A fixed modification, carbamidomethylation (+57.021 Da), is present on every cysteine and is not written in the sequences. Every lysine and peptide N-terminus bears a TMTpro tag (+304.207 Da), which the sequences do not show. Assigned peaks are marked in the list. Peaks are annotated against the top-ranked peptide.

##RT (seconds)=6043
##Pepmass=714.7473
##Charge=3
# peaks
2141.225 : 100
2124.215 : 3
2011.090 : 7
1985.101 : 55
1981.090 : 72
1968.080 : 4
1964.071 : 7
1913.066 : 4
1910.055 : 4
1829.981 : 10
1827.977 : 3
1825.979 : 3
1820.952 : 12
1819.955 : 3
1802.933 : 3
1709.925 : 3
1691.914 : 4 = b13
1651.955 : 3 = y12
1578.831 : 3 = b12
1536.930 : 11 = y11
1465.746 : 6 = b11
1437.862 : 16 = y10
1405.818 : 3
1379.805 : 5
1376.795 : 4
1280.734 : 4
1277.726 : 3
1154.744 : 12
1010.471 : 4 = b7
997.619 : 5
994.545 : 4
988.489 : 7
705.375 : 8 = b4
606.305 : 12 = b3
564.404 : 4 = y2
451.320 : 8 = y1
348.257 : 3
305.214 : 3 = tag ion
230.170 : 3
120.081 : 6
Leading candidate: GEDVPADILTQILK with a sodium ion in place of a proton (+21.982 Da) (unlocalised) (probable, 90%)

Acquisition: Organism of origin: Rattus norvegicus. Experimental condition: material: hippocampus; time: aged (70 weeks old at start); tmt mix: ethanol gavage and water gavage rats; fraction: 4. The enzyme used for digestion was trypsin. MS instrument: Q Exactive HF.